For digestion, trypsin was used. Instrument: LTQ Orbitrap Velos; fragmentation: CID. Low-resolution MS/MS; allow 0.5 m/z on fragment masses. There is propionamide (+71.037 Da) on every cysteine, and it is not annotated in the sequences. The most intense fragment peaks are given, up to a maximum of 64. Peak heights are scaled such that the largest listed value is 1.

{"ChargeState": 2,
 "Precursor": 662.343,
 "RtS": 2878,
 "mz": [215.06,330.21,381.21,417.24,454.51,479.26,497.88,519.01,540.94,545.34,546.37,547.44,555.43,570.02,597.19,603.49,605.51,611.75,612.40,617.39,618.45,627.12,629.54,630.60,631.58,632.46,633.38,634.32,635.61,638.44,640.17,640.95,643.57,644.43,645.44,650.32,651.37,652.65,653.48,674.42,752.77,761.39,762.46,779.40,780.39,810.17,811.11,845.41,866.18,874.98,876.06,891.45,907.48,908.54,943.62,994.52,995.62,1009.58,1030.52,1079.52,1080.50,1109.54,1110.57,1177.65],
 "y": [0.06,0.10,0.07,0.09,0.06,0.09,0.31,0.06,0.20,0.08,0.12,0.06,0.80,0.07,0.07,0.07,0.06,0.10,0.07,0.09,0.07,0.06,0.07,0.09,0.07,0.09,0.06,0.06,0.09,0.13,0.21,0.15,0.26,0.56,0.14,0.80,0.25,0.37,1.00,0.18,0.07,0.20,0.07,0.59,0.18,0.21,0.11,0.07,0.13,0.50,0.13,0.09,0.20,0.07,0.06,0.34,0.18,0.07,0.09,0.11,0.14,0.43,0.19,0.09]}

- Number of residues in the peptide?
  12 amino acid residues.

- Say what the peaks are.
  653.48 → parent-18(2+)
650.32 → y6
555.43 → y10(2+)
779.40 → y7
1109.54 → y10
994.52 → y9
497.88 → y9(2+)
651.37 → y6 M+1
907.48 → y8
761.39 → y7-18
1110.57 → y10 M+1
674.42 → b6
995.62 → y9 M+1
780.39 → y7 M+1
330.21 → b3
611.75 → y11(2+)
417.24 → b4
1177.65 → b11
1030.52 → b10
545.34 → b5
381.21 → y3
908.54 → y8 M+1
454.51 → y8(2+)
215.06 → b2
943.62 → b9

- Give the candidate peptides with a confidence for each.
  TLDSKEPTASFK
Confidence in the match: near certain, 99%

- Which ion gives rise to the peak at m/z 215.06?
  m/z: 215.06 | Ion: b2 | Description: the first 2 residues (TL), charge 1+